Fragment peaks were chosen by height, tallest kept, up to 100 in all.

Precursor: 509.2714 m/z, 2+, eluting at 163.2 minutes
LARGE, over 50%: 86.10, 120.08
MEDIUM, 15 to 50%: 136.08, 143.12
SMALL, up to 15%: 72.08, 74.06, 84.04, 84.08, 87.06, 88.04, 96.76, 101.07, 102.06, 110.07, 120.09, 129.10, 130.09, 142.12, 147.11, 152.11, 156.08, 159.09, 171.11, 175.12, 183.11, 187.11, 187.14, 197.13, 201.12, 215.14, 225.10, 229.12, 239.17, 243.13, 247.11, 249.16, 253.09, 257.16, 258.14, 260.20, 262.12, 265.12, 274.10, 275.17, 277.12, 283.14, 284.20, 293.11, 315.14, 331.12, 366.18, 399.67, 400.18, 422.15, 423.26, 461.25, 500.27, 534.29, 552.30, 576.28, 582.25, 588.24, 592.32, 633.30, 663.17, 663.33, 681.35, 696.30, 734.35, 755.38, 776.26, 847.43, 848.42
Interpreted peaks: 147.11 is y1+ +K; 275.17 is y2+ +Q; 461.25 is y3+ +W; 576.28 is y4+ +D; 633.30 is y5+ +G; 734.35 is y6+ +T; 847.43 is y7+ +L; 171.11 is b2+ +GL; 284.20 is b3+ +L; 129.10 is y1-H2O+; 130.09 is y1-NH3+; 257.16 is y2-H2O+; 258.14 is y2-NH3+; 143.12 is a2+; 500.27 is precursor-H2O++; 187.14 is int(LT-CO); 197.13 is int(LT-H2O); 215.14 is int(LT); 274.10 is int(TGD); 315.14 is int(WQ); 74.06 is imm T; 84.04 is imm Q-NH3; 84.08 is imm K-NH3; 86.10 is imm L/I; 88.04 is imm D; 101.07 is imm Q; 159.09 is imm W
Matches:
1. GLLTGDWQK (prob. 99%)
PTMs: none
Formula: C46H72N12O14
Error: -0.8 ppm
Looks chimeric with: LDHSENFEEYLK, charge 3, m/z 508.57; its peaks: 229.12 is b2+; 260.20 is y2+; 366.18 is b3+; 423.26 is y3+; 552.30 is y4+; 681.35 is y5+

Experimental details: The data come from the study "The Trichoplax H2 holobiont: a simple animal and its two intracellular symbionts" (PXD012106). Material from Trichoplax sp. H2 was analysed. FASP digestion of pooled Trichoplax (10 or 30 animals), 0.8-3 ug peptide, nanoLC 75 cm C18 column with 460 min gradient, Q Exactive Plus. The digesting enzyme was trypsin. The fragmentation method was HCD.